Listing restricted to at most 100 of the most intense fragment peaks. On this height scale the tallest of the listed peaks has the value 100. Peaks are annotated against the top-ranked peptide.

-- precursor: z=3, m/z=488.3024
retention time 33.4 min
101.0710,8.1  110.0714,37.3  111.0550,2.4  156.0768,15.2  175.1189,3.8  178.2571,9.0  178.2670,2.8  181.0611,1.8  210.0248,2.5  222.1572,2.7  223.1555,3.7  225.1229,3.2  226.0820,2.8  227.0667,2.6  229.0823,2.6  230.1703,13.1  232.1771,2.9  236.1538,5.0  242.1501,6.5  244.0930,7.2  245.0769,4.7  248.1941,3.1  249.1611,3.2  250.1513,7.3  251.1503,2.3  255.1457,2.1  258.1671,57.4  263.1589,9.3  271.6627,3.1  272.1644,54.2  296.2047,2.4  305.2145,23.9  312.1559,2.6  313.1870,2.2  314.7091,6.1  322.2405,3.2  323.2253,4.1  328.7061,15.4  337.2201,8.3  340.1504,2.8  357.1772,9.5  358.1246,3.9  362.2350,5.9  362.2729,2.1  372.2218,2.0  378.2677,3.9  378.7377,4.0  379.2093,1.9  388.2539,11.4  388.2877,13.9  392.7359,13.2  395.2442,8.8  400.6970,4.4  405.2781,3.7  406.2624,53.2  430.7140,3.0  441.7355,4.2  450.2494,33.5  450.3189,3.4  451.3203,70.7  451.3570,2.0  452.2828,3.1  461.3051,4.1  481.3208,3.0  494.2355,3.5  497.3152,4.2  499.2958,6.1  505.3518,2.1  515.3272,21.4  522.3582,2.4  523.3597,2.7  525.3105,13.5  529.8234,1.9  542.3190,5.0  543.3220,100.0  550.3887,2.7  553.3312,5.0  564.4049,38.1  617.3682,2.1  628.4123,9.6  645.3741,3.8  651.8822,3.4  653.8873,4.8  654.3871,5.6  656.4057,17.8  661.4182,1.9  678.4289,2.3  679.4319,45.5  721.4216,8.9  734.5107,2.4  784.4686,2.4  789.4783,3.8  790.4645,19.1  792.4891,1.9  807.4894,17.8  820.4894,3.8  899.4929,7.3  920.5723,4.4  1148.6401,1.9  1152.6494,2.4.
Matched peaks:
101.0710	Q immonium
110.0714	H immonium
223.1555	internal-HL-CO
242.1501	internal-LQ
244.0930	internal-QD
251.1503	internal-HL
263.1589	b2-H2O(2+)
272.1644	b2(2+)
305.2145	whole tag
328.7061	b3(2+)
357.1772	internal-LQD
378.2677	a1
379.2093	internal-HLQ
392.7359	b4(2+)
395.2442	y4-H2O(2+)
406.2624	b1
441.7355	b5-NH3(2+)
450.2494	b5(2+)
451.3203	y1
494.2355	internal-HLQD
515.3272	a2
525.3105	b2-H2O
543.3220	b2
564.4049	y2
628.4123	a3
656.4057	b3
661.4182	y3-H2O
679.4319	y3
784.4686	b4
789.4783	y4-H2O
790.4645	y4-NH3
807.4894	y4
899.4929	b5
920.5723	y5
Sequence: [+304.2071]-THLQDLK[+304.2071], very strong
PTMs: a TMTpro tag on the N-terminus and a TMTpro tag on K7
Molecular formula: C53[13C]14H113N13[15N]4O18
Theoretical neutral mass: 1461.8801 Da
Precursor mass error: +3.6 ppm
Cleavages seen: 6 of 6
Measured neutral mass: 1461.885 Da
Stretches of unproven order: none

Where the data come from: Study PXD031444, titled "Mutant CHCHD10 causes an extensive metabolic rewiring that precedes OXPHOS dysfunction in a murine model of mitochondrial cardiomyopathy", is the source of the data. Source organism: Mus musculus. Sample details: material: heart. Enzyme used for proteolysis: trypsin. Instrument: Orbitrap Fusion Lumos; fragmentation: HCD.